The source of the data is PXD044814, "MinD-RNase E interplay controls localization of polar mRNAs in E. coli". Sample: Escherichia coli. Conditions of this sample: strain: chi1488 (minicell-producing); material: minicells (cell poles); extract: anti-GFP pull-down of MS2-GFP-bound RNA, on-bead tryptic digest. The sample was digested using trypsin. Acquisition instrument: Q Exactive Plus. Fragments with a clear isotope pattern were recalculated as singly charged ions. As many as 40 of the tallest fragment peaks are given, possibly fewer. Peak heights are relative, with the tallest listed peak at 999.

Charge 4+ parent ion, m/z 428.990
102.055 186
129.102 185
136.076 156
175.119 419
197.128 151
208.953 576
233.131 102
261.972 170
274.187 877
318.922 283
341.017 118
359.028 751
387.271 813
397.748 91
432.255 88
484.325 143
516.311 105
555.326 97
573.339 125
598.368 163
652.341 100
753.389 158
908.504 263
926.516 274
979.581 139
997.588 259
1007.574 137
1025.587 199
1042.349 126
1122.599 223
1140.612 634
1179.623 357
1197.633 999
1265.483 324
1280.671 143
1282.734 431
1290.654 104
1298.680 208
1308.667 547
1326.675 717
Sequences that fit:
1) EIRGNRVTVDGEIVR (prob. 99%)
Mods: none
Molecular formula: C71H125N25O24
Share of listed intensity explained: 62%
Cleavages seen: 7 of 14
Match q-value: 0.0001
Protein match: Ribosomal small subunit pseudouridine synthase A (rsuA, P0AA45)
Location: 21-35
Matched peaks:
102.055 186 a1
129.102 185 ?
136.076 156 ?
175.119 419 y1
197.128 151 ?
208.953 576 ?
233.131 102 ?
261.972 170 ?
274.187 877 y2
318.922 283 ?
341.017 118 ?
359.028 751 ?
387.271 813 y3
397.748 91 ?
432.255 88 ?
484.325 143 ?
516.311 105 y4
555.326 97 y5-H2O
573.339 125 y5
598.368 163 ?
652.341 100 ?
753.389 158 ?
908.504 263 b8-H2O
926.516 274 b8
979.581 139 ?
997.588 259 a9
1007.574 137 b9-H2O
1025.587 199 b9
1042.349 126 ?
1122.599 223 b10-H2O
1140.612 634 b10
1179.623 357 b11-H2O
1197.633 999 b11
1265.483 324 ?
1280.671 143 ?
1282.734 431 ?
1290.654 104 ?
1298.680 208 a12
1308.667 547 b12-H2O
1326.675 717 b12